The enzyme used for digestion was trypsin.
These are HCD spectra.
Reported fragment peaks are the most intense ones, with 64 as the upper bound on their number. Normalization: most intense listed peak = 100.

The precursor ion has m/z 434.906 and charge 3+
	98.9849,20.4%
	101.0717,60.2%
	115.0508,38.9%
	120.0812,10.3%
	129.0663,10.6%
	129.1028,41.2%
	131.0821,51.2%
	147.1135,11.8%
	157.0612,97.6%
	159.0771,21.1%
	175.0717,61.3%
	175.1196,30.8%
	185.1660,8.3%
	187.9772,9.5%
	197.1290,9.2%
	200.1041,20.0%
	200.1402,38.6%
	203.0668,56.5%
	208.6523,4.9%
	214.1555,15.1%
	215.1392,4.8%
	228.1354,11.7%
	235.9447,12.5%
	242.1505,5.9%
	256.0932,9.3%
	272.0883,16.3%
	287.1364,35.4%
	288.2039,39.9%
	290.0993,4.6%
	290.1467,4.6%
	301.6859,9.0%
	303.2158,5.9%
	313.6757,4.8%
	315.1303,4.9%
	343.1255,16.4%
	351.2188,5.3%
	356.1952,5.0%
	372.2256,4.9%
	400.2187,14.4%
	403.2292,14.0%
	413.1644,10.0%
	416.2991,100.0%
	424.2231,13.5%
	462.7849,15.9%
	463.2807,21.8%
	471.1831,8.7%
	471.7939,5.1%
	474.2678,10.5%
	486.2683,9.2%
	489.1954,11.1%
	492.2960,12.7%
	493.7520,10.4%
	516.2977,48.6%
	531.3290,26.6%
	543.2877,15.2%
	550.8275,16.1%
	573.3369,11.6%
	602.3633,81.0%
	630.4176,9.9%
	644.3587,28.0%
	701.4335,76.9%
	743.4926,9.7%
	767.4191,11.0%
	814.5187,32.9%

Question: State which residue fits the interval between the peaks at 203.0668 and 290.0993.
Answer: It works out to 87.0325, which fits serine (S) (residue mass 87.0320).

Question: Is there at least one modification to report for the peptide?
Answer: Nope.

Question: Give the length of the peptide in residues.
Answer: The peptide has 12 residues.

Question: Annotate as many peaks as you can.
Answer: 101.0717 = Q immonium, 129.1028 = y1-H2O, 131.0821 = internal-SA-CO, 147.1135 = y1, 159.0771 = internal-SA, 175.0717 = a2, 200.1041 = internal-AQ, 200.1402 = y3-NH3^2+, 203.0668 = b2, 208.6523 = y3^2+, 214.1555 = internal-QI-CO, 242.1505 = internal-QI, 272.0883 = b3-H2O, 287.1364 = internal-SAQ, 290.0993 = b3, 301.6859 = y5^2+, 303.2158 = y2, 343.1255 = b4-H2O, 351.2188 = y6^2+, 400.2187 = internal-SAQI, 416.2991 = y3, 462.7849 = y8-H2O^2+, 463.2807 = y8-NH3^2+, 471.1831 = b5-H2O, 471.7939 = y8^2+, 489.1954 = b5, 531.3290 = y4, 550.8275 = y10^2+, 602.3633 = y5, 701.4335 = y6, 814.5187 = y7

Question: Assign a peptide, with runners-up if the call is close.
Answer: SDSAQIVADIRK - very strong, 99%

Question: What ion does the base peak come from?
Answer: Assignment for m/z 416.2991: y3, i.e. the last 3 residues (IRK), charge 1+.